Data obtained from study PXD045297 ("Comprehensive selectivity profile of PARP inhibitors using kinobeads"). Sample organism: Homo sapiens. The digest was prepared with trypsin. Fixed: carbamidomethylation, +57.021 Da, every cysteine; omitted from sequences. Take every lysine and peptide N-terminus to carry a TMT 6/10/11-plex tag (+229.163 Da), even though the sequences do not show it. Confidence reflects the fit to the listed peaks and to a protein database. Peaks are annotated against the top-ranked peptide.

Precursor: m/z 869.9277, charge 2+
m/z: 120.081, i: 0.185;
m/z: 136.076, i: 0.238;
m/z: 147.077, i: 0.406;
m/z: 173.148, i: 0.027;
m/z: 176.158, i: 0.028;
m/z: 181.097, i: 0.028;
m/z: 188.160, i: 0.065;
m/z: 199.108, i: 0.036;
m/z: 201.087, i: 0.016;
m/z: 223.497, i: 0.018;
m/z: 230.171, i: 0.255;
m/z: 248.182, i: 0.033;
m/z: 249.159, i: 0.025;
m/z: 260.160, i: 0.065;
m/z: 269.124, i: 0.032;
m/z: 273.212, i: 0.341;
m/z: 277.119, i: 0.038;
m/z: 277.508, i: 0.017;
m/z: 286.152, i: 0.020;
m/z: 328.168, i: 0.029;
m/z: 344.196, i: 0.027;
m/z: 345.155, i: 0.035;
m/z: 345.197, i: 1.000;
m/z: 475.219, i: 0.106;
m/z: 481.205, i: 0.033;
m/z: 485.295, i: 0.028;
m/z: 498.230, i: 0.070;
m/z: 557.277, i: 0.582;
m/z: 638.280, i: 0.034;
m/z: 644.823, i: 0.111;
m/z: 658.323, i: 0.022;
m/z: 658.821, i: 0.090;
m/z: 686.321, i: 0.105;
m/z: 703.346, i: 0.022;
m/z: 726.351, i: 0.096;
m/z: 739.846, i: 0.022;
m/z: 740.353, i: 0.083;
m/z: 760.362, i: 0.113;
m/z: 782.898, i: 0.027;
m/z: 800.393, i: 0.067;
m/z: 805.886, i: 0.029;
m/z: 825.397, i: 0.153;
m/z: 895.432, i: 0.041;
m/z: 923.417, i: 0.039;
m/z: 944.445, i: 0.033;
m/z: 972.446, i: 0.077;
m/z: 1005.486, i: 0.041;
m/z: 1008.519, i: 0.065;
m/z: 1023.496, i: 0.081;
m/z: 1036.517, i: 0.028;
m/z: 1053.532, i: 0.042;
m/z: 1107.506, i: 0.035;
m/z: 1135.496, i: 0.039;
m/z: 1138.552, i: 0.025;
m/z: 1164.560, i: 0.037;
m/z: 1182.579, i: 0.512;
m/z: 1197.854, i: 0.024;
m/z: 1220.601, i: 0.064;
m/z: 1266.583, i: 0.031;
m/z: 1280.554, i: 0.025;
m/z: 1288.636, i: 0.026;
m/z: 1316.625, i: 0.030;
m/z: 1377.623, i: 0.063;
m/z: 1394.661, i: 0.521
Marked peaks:
ion	m/z
immonium F	120.08
immonium Y	136.08
y1	147.08
int. PT-18	181.10
int. PT	199.11
cleaved tag	230.17
y2	260.16
int. FE	277.12
int. ER	286.15
b1	345.20
int. PTFE	475.22
int. PDER	498.23
b3	557.28
int. PTFEY	638.28
a4	658.32
b9^2+	658.82
b4	686.32
b10^2+	740.35
b5-17	825.40
b7-17	1023.50
y8-17	1036.52
y8	1053.53
y9-18	1164.56
y9	1182.58
a9	1288.64
b9	1316.63
y11-17	1377.62
y11	1394.66
Matches: {"DPDERPTFEYIQ": "99%"}
Elemental formula: C75[13C]4H116N17[15N]O26
Calculated mass: 1737.8413 Da
Precursor mass error: -0.2 ppm
Share of listed intensity explained: 73%
Bonds covered: 6 of 11
Taxon: Homo sapiens
Observed mass: 1737.841 Da
Residues whose order the peaks leave open: P2-D3, R5-E9